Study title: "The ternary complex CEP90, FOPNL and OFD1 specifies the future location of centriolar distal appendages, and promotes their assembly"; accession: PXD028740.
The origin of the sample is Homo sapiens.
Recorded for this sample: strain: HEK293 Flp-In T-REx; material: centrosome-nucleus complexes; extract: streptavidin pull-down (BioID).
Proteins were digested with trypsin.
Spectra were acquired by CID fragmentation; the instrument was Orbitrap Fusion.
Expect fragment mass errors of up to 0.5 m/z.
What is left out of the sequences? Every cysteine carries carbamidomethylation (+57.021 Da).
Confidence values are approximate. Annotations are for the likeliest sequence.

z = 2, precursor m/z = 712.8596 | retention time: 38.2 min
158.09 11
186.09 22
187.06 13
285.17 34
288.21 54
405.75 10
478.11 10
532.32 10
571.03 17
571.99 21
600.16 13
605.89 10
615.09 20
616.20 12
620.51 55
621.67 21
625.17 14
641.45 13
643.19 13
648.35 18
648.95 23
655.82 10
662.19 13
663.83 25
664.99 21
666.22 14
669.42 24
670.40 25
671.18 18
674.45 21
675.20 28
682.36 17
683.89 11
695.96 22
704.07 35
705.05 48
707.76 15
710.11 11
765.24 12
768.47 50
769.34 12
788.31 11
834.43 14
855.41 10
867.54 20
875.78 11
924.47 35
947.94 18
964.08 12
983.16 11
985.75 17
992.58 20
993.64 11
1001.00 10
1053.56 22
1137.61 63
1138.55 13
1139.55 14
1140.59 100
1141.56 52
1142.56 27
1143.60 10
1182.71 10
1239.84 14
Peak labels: 158.09 = a2 or y1-NH3, 186.09 = b2, 285.17 = b3, 288.21 = y2, 532.32 = y4, 571.03 = y10^2, 620.51 = y11^2, 655.82 = y12^2, 669.42 = y5, 704.07 = prec-H2O^2, 768.47 = y6, 769.34 = y6+i, 867.54 = y7, 924.47 = y8, 1053.56 = y9, 1137.61 = b11, 1138.55 = b11+i, 1140.59 = y10, 1141.56 = y10+i
Matches:
1. NAVSEGVVHEDLR [secure, 99%]
Modifications: none | Elemental formula: C59H97N19O22 | Matched intensity: 47% | Cleavages seen: 10 of 12 | Protein: Nucleolar protein 56 (NOP56, O00567) | Protein positions: 65-77 | Organism: Homo sapiens | Peptide ends: one end was not made by the enzyme